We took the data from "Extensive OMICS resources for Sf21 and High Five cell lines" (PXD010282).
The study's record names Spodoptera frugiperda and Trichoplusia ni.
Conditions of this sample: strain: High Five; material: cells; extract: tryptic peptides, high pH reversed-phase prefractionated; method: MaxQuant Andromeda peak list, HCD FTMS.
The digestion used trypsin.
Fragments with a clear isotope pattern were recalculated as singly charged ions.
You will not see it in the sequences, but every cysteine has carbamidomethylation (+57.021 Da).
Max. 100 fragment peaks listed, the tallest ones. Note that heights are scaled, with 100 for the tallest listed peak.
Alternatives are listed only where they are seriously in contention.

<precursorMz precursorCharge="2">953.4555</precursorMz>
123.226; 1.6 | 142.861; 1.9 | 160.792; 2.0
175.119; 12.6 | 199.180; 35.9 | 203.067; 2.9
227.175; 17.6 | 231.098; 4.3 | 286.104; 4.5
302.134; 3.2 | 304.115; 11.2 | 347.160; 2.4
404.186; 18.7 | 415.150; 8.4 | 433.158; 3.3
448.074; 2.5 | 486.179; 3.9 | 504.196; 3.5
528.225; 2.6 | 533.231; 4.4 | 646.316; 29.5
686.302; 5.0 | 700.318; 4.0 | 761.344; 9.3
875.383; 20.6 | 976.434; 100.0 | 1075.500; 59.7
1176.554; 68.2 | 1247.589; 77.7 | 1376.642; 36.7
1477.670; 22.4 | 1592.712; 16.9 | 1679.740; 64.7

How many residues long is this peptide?
18 residues long.

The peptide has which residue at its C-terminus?
Arginine, written R.

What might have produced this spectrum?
{"LISDTEATVTNDLEGGDR": "99%"}

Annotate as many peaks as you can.
m/z 976.434: y9
m/z 1247.589: y12
m/z 1176.554: y11
m/z 1679.740: y16
m/z 1075.500: y10
m/z 1376.642: y13
m/z 199.180: a2
m/z 646.316: y6
m/z 1477.670: y14
m/z 875.383: y8
m/z 404.186: y4
m/z 227.175: b2
m/z 1592.712: y15
m/z 175.119: y1
m/z 304.115: int SDT
m/z 761.344: y7
m/z 286.104: int SDT-H2O
m/z 533.231: y5
m/z 231.098: int TE
m/z 433.158: int SDTE
m/z 302.134: int TEA
m/z 203.067: int SD

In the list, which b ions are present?
b2.

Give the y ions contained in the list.
y1, y4, y5, y6, y7, y8, y9, y10, y11, y12, y13, y14, y15 and y16.

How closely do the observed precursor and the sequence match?
Against the calculated m/z of 953.4554, the error is +0.1 ppm.

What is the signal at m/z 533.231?
m/z 533.231 = y5; the last 5 residues (EGGDR), charge 1+.